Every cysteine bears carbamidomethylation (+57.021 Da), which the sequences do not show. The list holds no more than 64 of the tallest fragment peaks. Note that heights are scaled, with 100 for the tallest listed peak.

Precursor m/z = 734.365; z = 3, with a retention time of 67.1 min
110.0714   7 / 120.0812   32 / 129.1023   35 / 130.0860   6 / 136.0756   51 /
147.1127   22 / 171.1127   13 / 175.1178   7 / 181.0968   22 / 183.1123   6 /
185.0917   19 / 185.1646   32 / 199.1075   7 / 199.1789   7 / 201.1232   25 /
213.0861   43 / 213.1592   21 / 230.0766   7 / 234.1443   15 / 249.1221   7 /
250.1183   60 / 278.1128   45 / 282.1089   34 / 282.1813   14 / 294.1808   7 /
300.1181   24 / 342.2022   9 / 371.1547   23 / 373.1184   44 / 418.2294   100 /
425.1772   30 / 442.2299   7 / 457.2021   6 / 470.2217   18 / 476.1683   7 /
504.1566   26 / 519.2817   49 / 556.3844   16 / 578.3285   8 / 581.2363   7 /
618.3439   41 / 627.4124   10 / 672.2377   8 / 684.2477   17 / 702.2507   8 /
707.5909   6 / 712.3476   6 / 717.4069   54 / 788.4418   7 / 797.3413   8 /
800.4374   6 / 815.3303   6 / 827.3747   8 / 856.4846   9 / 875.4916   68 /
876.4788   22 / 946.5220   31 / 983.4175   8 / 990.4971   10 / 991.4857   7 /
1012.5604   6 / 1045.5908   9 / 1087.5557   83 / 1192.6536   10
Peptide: ISVPDCMPTLPDSAVVTPSSK (confidence 99%)
Chemical formula: C94H157N23O33S2
Theoretical neutral mass: 2200.0756 Da
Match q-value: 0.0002
Protein match: dihydropyrimidinase (LOC102654653, A0A7M7GTS1)
Position in protein: 542-562
Species: Apis mellifera
Order not fixed by the main ion series: I1-S2, V3-L10, P18-S19
Fragment ions:
* 129.1023 = y1-H2O
* 130.0860 = y1-NH3
* 147.1127 = y1
* 183.1123 = b2-H2O
* 201.1232 = b2
* 234.1443 = y2
* 282.1089 = int. PDS-H2O
* 282.1813 = b3-H2O
* 300.1181 = int. PDS
* 371.1547 = int. PDSA
* 373.1184 = int. PDC
* 418.2294 = y4
* 470.2217 = int. PDSAV
* 504.1566 = int. PDCM
* 519.2817 = y5
* 618.3439 = y6
* 717.4069 = y7
* 788.4418 = y8
* 875.4916 = y9
* 983.4175 = b9-H2O
* 990.4971 = y10
* 1087.5557 = y11

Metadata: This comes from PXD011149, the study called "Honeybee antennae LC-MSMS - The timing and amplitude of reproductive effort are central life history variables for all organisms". The sample was obtained from Apis mellifera. Protein cleavage by trypsin. Instrument | Q Exactive.